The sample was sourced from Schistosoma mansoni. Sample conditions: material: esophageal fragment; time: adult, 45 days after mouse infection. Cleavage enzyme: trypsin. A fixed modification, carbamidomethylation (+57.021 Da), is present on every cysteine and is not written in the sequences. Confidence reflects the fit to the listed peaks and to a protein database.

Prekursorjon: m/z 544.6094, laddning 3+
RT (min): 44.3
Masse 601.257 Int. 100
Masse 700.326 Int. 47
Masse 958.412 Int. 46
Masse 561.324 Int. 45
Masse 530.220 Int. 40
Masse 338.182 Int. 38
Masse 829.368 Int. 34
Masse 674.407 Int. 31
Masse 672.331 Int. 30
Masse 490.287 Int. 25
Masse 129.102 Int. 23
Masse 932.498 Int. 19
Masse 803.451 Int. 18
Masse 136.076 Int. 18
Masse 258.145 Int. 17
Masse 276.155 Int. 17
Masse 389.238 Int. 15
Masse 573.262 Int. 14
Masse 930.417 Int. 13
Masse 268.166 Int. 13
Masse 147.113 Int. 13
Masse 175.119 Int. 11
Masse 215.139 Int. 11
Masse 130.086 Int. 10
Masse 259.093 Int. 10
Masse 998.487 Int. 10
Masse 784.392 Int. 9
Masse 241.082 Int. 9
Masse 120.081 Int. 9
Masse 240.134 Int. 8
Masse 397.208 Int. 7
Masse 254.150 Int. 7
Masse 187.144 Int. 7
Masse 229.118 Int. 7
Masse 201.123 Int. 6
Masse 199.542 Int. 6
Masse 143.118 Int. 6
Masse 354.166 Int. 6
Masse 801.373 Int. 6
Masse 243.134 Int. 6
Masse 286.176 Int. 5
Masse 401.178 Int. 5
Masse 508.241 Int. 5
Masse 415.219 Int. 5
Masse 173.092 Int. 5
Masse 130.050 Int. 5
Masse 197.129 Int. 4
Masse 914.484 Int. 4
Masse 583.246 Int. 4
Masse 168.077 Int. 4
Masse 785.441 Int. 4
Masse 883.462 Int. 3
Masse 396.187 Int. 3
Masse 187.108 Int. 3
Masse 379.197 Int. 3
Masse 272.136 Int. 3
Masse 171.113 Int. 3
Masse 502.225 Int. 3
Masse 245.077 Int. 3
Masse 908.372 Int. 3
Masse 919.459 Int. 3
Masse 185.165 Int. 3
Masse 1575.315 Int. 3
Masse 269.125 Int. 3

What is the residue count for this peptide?
It has 14 residues.

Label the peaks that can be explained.
y1 +K 147.113, y2 +E 276.155, y3 +I 389.238, y4 +T 490.287, y5 +A 561.324, y6 +L 674.407, y7 +E 803.451, y8 +E 932.498, b3 +ERD 401.178, b4 +E 530.220, b5 +A 601.257, b6 +V 700.326, b7 +E 829.368, b8 +E 958.412, y1-H2O 129.102, y1-NH3 130.086, y2-H2O 258.145, y7-H2O 785.441, y8-H2O 914.484, b2-NH3 269.125, b5-H2O 583.246, a4 502.225, a5 573.262, a6 672.331, a7 801.373, a8 930.417, int. AV-CO 143.118, int. AV 171.113, int. AT 173.092, int. TI-CO 187.144, int. TI-H2O 197.129, int. VE-CO 201.123, int. TI 215.139, int. VE 229.118, int. EE-H2O 241.082, int. EL 243.134, int. DE 245.077, int. EE 259.093, int. LAT-H2O 268.166, int. RD 272.136, int. LAT 286.176, int. ELAT 415.219

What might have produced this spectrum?
ERDEAVEELATIEK
Confidence in the match: confident, 99%

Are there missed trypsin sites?
Total missed: 1 (after R2).

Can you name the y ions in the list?
y1, y2, y3, y4, y5, y6, y7 and y8.

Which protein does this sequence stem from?
Putative transforming acidic coiled-coil containing protein 1/2 (A0A3Q0KF23), residues 308 to 321.